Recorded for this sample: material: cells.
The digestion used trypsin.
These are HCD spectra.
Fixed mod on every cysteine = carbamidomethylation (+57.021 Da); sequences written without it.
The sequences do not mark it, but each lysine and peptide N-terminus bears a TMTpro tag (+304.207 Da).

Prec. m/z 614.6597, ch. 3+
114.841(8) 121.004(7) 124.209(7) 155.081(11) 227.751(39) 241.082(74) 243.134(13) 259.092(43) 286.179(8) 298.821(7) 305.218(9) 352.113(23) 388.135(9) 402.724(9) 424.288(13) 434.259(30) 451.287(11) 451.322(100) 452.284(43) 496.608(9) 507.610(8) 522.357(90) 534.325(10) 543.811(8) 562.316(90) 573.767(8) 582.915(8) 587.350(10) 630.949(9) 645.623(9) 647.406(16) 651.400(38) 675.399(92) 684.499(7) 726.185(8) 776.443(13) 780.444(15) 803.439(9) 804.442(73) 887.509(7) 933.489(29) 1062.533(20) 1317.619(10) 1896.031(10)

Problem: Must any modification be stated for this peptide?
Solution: No modifications to list.

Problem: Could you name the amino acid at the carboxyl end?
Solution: Lysine (K)

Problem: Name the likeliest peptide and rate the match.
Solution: EQLEEEEEAK (confidence 99%)

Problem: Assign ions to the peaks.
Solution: internal-EE-H2O at 241.082, internal-LE at 243.134, internal-EE at 259.092, internal-EEE at 388.135, b1+ at 434.259, y1+ at 451.322, y2+ at 522.357, a2+ at 534.325, b2+ at 562.316, a3+ at 647.406, y3+ at 651.400, b3+ at 675.399, y4+ at 780.444, b4+ at 804.442, b5+ at 933.489, b6+ at 1062.533

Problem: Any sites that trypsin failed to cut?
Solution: None were missed.

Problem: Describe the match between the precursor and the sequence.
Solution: Error in ppm: +1.2 (calculated m/z 614.6590).